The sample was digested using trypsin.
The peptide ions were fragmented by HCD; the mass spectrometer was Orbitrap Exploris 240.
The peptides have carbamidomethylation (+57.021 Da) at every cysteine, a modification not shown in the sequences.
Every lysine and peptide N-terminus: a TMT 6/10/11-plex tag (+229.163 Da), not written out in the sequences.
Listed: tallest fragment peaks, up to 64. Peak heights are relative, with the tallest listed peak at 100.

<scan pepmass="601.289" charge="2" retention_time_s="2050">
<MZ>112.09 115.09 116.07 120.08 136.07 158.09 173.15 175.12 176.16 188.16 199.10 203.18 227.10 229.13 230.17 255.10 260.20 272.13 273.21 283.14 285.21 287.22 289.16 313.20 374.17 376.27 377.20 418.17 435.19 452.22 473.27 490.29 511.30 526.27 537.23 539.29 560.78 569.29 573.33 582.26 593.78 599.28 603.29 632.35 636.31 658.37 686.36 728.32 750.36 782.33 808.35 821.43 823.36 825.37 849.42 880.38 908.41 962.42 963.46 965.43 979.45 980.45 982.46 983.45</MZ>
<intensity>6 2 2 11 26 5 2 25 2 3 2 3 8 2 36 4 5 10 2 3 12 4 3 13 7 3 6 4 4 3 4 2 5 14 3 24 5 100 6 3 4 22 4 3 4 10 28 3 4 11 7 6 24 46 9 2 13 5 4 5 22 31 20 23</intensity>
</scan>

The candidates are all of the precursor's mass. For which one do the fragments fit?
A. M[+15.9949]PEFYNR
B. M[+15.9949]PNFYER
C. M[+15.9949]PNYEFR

It's A: M[+15.9949]PEFYNR.

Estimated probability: 0.99
Fragment annotation: 112.09 R-NH3 immonium | 120.08 F immonium | 136.07 Y immonium | 158.09 y1-NH3 | 175.12 y1 | 230.17 tag ion | 272.13 y2-NH3 | 289.16 y2 | 374.17 PEF internal | 377.20 b1 | 435.19 y3-NH3 | 452.22 y3 | 537.23 PEFY internal | 539.29 b3-CH4SO | 569.29 precursor-CH4SO^2 | 582.26 y4-NH3 | 599.28 y4 | 603.29 b3 | 686.36 b4-CH4SO | 728.32 y5 | 750.36 b4 | 808.35 y6-NH3 | 825.37 y6 | 849.42 b5-CH4SO | 963.46 b6-CH4SO